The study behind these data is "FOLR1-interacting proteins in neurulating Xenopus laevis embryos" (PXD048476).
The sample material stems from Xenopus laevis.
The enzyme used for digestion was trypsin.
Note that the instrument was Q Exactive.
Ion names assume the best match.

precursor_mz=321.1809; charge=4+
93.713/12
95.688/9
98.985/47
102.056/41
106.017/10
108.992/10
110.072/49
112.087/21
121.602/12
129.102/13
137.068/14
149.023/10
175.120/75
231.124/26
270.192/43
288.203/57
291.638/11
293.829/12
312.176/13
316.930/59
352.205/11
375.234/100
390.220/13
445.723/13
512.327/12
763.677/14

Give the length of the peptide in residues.
A total of 10 residues.

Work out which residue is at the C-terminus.
Arginine, i.e. R.

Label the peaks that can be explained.
y1 = 175.12, y2 = 288.20, y3 = 375.23, b2 = 270.19, b4 = 512.33, b7-17^2+ = 445.72, E immonium = 102.06, H immonium = 110.07, R-17 immonium = 112.09

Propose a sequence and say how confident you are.
RLNKHEESLR - firm